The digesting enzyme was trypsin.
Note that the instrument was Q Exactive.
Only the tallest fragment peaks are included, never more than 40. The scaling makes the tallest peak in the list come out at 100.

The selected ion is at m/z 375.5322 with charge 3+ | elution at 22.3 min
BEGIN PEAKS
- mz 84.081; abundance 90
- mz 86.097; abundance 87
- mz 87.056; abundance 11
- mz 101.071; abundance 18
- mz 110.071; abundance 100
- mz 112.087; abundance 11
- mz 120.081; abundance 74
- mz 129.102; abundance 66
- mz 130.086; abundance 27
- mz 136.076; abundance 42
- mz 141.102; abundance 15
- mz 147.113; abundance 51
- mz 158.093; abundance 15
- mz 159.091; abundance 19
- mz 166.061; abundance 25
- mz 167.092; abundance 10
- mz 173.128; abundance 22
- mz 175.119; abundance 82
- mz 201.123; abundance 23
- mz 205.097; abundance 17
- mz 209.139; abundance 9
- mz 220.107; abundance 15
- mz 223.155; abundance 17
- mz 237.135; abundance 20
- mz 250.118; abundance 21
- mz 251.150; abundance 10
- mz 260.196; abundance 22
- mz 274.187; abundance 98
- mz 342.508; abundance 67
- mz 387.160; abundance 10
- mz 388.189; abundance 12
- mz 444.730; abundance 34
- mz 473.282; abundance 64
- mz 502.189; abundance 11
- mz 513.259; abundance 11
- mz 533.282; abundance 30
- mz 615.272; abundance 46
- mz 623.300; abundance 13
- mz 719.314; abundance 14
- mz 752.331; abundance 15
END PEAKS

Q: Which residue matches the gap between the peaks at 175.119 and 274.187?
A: Measured gap 99.068 versus residue mass 99.068: a match to valine (V).

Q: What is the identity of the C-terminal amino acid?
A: Arginine (R)

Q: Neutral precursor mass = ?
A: Subtract 1.00728 from the m/z and multiply the result by 3: 1123.575 Da.

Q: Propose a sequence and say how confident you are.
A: VHIDRDDVR - secure, 99%

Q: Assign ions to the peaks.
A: [(175.119, "y1"), (274.187, "y2"), (388.189, "y6++"), (444.730, "y7++"), (513.259, "y8++"), (342.508, "y8+++"), (237.135, "b2"), (158.093, "y1-NH3"), (209.139, "a2"), (387.160, "internal-DRD"), (502.189, "internal-DRDD"), (86.097, "imm L/I"), (110.071, "imm H"), (112.087, "imm R-NH3")]